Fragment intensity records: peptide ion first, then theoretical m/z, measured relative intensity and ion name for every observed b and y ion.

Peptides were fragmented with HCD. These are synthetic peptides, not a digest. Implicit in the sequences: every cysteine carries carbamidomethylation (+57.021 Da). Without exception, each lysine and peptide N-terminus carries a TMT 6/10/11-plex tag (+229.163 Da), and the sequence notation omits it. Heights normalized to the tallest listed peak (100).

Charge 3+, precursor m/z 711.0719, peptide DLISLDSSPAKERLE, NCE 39
"148.060","6" = y1+
"261.145","4" = y2+
"345.197","100" = b1+
"417.246","20" = y3+
"458.281","82" = b2+
"536.322","23" = y7++
"546.288","6" = y4+
"571.365","55" = b3+
"579.838","7" = y8++
"623.354","61" = y9++
"658.397","45" = b4+
"680.867","5" = y10++
"771.481","10" = b5+
"780.925","7" = y12++
"793.464","3" = b11++
"837.467","4" = y13++
"857.985","5" = b12++
"886.508","44" = b6+
"894.009","3" = y14++
"903.546","4" = y5+
"973.540","7" = b7+
"1060.572","6" = b8+
"1071.636","17" = y7+
"1158.668","4" = y8+
"1245.700","8" = y9+
"1360.727","5" = y10+
"1473.811","3" = y11+
"1560.843","6" = y12+

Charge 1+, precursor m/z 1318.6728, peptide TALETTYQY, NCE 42
"182.081","2" = y1+
"331.218","76" = b1+
"402.255","100" = b2+
"515.339","54" = b3+
"644.382","59" = b4+
"745.429","18" = b5+
"846.477","3" = b6+

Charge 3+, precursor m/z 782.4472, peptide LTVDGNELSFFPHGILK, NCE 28
"343.254","17" = b1+
"376.276","25" = y1+
"398.766","23" = y5++
"444.302","4" = b2+
"447.292","100" = y6++
"489.360","28" = y2+
"520.826","27" = y7++
"543.370","5" = b3+
"594.361","8" = y8++
"602.444","12" = y3+
"637.877","6" = y9++
"658.397","23" = b4+
"659.465","45" = y4+
"694.419","8" = y10++
"796.524","18" = y5+
"829.462","9" = b6+
"843.938","16" = b13++
"872.449","14" = b14++
"893.577","93" = y6+
"928.991","13" = b15++
"958.504","27" = b7+
"985.533","8" = b16++
"1002.044","6" = y16++
"1040.645","9" = y7+
"1071.588","8" = b8+
"1158.620","18" = b9+
"1305.689","22" = b10+
"1452.757","39" = b11+

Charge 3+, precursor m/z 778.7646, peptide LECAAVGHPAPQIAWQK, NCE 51
"343.254","44" = b1+
"376.276","37" = y1+
"472.297","64" = b2+
"504.334","26" = y2+
"534.279","2" = b8++
"632.328","84" = b3+
"690.414","12" = y3+
"703.365","100" = b4+
"761.451","10" = y4+
"774.402","90" = b5+
"873.470","19" = b6+
"930.492","23" = b7+

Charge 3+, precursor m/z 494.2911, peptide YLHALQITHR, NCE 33
"175.119","46" = y1+
"312.178","5" = y2+
"322.192","100" = b3++
"357.710","53" = b4++
"384.230","2" = y6++
"393.234","12" = b1+
"413.226","17" = y3+
"414.252","9" = b5++
"419.748","3" = y7++
"478.282","15" = b6++
"488.278","12" = y8++
"506.318","50" = b2+
"526.310","29" = y4+
"534.824","2" = b7++
"643.377","13" = b3+
"653.877","17" = b9++
"654.368","47" = y5+
"714.414","7" = b4+
"767.452","20" = y6+
"827.498","4" = b5+
"838.489","10" = y7+